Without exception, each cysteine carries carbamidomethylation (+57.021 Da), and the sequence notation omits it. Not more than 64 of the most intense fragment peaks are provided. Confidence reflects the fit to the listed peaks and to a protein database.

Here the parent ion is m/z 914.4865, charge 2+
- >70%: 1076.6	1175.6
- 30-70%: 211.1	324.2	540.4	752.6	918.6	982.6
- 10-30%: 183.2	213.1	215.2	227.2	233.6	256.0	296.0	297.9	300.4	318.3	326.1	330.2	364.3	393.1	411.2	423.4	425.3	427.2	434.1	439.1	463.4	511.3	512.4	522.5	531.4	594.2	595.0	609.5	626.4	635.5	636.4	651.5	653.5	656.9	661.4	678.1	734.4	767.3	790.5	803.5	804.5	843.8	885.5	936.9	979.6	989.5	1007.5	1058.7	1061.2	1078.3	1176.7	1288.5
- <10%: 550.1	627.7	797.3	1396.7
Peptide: LTDPLIVSAQELNMQR 99%
Elemental formula: C78H134N22O26S
Precursor mass error: +1.3 ppm
Matched intensity: 40%
Bond coverage: 10 of 15
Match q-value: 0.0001
Stretches of unproven order: L1-T2, L12-R16
Fragment annotation:
- 661.4: y5
- 790.5: y6
- 918.6: y7
- 989.5: y8
- 1076.6: y9
- 1175.6: y10
- 215.2: b2
- 330.2: b3
- 427.2: b4
- 540.4: b5
- 653.5: b6
- 752.6: b7
- 635.5: b6-H2O
- 734.4: b7-H2O
- 512.4: a5
- 1176.7: y10+i

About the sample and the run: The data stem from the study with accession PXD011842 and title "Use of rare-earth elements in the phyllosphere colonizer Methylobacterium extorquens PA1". Source organism: Methylorubrum extorquens PA1. The sample: strain: PA1; material: bacterial cells. The digesting enzyme was trypsin. Measured on Orbitrap Fusion (HCD). Fragment tolerance: 0.5 m/z.